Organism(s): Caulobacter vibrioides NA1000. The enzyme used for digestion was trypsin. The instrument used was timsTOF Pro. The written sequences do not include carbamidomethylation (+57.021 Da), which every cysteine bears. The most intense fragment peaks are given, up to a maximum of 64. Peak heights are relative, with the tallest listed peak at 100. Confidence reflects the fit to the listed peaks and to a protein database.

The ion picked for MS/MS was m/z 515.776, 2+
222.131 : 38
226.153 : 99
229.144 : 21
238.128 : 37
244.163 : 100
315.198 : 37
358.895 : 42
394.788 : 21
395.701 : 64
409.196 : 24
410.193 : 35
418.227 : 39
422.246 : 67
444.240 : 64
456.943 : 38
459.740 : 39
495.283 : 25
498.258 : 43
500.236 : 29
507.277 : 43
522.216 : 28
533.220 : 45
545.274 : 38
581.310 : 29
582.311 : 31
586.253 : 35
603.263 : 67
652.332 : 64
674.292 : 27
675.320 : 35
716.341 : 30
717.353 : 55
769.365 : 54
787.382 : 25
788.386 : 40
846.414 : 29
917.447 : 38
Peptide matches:
1. LAGHAHEAPK [0.99]
Mods: none
Calculated mass: 1029.5356 Da
Backbone bonds with an ion: 6 of 9
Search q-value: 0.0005
Neutral mass: 1029.537 Da
Peptide ends: one end was not made by the enzyme
Residues the ladder does not order: G3-H4, A5-H6, P9-K10
Fragment ions: y2-H2O+ = 226.153; y2+ = 244.163; y3+ = 315.198; y4+ = 444.240; y6+ = 652.332; b7+ = 716.341; b8-H2O+ = 769.365; b8+ = 787.382; y8+ = 846.414; y9+ = 917.447